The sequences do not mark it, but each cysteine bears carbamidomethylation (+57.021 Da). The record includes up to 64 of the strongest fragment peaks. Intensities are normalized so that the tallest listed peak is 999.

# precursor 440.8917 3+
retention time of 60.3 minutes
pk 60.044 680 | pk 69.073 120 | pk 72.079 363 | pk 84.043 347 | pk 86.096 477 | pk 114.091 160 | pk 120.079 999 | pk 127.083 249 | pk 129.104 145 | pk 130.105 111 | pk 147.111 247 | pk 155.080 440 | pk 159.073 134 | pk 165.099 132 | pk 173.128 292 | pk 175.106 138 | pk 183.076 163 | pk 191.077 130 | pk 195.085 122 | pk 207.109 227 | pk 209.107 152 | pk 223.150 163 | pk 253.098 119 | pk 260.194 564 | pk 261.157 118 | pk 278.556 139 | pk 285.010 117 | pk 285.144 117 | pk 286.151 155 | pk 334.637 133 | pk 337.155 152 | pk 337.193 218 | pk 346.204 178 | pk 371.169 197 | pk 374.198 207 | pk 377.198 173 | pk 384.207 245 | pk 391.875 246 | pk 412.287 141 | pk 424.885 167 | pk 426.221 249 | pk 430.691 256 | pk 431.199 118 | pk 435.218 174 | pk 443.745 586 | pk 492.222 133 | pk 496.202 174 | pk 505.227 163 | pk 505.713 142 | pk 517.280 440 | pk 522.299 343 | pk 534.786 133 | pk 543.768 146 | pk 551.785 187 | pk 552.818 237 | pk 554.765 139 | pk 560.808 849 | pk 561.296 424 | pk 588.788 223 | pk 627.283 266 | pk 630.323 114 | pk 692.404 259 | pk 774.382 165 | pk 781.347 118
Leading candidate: EASFGHGIFDIK
Reliability: confident
Modified residues: none | Chemical formula: C61H89N15O18 | Calculated mass: 1319.6510 Da | Error: +1.7 ppm | Intensity explained: 36% | Backbone bonds with an ion: 7 of 11 | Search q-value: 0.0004 | Source protein: Purple acid phosphatase (L484_019406, W9SFG9) | Location: 419-430 | Measured neutral mass: 1319.653 Da
What each peak is: {"60.044": "immonium S", "86.096": "immonium L/I", "120.079": "immonium F", "129.104": "y1-H2O+", "147.111": "y1+", "183.076": "b2-H2O+", "260.194": "y2+", "334.637": "b7-H2O++", "374.198": "y10+++", "435.218": "prec-NH3+++", "443.745": "y8++", "517.280": "y9++", "522.299": "y4+", "551.785": "y10-H2O++", "692.404": "y6+"}

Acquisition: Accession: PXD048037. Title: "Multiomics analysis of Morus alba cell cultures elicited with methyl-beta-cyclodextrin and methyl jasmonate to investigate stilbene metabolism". Organism: Morus alba. Sample conditions: material: suspension culture cells; extract: total protein, phenol extraction, tryptic digest; time: 24 h. Digestion: trypsin. Tandem mass spectra were obtained on 6550 iFunnel Q-TOF LC/MS by means of CID fragmentation.